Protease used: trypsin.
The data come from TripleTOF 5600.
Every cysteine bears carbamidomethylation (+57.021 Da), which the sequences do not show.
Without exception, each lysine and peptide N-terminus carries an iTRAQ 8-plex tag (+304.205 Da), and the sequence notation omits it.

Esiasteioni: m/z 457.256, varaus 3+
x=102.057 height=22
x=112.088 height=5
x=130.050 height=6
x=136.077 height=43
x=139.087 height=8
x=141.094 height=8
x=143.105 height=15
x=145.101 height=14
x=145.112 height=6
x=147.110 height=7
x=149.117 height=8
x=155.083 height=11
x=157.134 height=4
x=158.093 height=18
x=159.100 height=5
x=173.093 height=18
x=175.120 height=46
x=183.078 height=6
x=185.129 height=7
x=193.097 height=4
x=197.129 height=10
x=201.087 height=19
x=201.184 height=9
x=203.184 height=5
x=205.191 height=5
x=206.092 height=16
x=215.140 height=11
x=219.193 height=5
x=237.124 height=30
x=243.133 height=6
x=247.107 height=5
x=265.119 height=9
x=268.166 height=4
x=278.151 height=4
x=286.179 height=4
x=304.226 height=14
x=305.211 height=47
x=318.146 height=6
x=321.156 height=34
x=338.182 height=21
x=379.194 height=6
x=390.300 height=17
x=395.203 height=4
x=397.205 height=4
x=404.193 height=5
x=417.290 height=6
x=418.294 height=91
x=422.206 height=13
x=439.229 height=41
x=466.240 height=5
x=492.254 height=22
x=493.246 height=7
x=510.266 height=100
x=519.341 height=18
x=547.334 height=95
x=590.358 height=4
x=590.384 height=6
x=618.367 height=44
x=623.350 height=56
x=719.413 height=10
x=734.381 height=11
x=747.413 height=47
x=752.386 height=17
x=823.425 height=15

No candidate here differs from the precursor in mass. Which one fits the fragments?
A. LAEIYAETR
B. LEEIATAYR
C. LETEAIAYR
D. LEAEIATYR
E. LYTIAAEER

Answer: D
Looking at matched b and y ions, we get 4 for A, 6 for B, 5 for C, 11 for D and 3 for E.

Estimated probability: 99%
Marked peaks: 175.120 = y1 +R; 338.182 = y2 +Y; 439.229 = y3 +T; 510.266 = y4 +A; 623.350 = y5 +I; 752.386 = y6 +E; 823.425 = y7 +A; 418.294 = b1 +L; 547.334 = b2 +E; 618.367 = b3 +A; 747.413 = b4 +E; 158.093 = y1-17; 321.156 = y2-17; 422.206 = y3-17; 492.254 = y4-18; 493.246 = y4-17; 734.381 = y6-18; 390.300 = a1; 519.341 = a2; 590.384 = a3; 157.134 = IA-28 internal; 173.093 = AT internal; 185.129 = IA internal; 201.087 = EA internal; 215.140 = EI-28 internal; 243.133 = EI internal; 247.107 = TY-18 internal; 265.119 = TY internal; 136.077 = immonium Y; 305.211 = tag ion